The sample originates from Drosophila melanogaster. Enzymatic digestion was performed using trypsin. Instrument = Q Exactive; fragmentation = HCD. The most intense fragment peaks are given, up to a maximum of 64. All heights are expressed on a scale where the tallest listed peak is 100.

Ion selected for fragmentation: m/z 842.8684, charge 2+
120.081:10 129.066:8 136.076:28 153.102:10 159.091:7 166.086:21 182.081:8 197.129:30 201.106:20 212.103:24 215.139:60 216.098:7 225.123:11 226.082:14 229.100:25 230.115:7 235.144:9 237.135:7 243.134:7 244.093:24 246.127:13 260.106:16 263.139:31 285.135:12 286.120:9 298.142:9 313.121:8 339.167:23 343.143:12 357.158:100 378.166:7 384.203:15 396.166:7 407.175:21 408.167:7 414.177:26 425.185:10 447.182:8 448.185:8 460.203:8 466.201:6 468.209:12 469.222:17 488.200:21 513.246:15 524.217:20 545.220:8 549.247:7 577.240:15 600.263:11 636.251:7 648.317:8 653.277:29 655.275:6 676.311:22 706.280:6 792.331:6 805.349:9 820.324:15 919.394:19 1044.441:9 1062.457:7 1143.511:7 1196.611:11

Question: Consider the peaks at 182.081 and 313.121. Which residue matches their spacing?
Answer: The peaks are 131.040 apart, matching methionine (M) with residue mass 131.040.

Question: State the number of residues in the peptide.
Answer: 13 residues.

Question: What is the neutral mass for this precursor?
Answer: Evaluating 2 × (m/z − 1.00728) gives 1683.722 Da.

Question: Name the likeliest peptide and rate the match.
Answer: EINEYEFHVPNMY
Confidence: secure
Alternative assignments: n/a

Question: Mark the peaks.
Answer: y1 182.08 | y2 313.12 | y4 524.22 | y9++ 600.26 | b2 243.13 | b8 1062.46 | b2-H2O 225.12 | b3-H2O 339.17 | b4-H2O 468.21 | b8-H2O 1044.44 | b9-H2O 1143.51 | a2 215.14 | int. PNM 343.14 | int. FHV 384.20 | int. EFH-H2O 396.17 | int. EFH 414.18 | int. EFHV 513.25 | int. YEFH 577.24 | F immonium 120.08 | Y immonium 136.08

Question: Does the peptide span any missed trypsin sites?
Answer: None were missed.